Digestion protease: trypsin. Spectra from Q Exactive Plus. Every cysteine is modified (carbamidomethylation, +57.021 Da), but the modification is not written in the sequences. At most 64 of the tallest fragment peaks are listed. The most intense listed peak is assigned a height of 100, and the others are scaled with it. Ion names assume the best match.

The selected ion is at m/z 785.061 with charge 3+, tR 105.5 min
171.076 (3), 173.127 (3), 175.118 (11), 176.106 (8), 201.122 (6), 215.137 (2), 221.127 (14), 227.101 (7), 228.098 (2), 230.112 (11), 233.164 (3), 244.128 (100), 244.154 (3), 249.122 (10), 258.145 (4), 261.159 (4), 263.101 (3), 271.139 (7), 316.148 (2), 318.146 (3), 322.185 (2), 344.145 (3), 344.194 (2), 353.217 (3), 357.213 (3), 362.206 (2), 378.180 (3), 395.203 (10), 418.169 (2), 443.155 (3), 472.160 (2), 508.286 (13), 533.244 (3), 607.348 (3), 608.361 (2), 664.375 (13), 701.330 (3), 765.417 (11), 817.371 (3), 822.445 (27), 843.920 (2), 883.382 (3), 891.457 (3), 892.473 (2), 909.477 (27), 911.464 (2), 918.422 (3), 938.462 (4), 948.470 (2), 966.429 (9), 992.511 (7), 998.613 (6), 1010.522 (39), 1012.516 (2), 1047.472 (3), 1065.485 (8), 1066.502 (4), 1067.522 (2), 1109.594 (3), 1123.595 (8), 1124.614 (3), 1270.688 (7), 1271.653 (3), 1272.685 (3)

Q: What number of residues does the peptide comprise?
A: Residue count: 22.

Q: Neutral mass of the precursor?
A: The value is 2352.161 Da, the product of (m/z − 1.00728) and 3.

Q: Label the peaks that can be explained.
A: y1 at 175.118, y3 at 395.203, y4 at 508.286, y5 at 607.348, y6 at 664.375, y7 at 765.417, y8 at 822.445, y9 at 909.477, y10 at 1010.522, y11 at 1123.595, y12 at 1270.688, b2 at 249.122, b8 at 883.382, y9-H2O at 891.457, y10-H2O at 992.511, b3-H2O at 378.180, b9-H2O at 966.429, b10-H2O at 1065.485, a2 at 221.127, int. TV-CO at 173.127, int. TV at 201.122, int. IT at 215.137, int. FI-CO at 233.164, int. GTV at 258.145, int. FI at 261.159, int. FD at 263.101, int. SDL at 316.148, int. FIT-H2O at 344.194, int. FIT at 362.206

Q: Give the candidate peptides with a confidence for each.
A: FTFDSDLGTVFITSGTGVIGYR
Match confidence: 0.99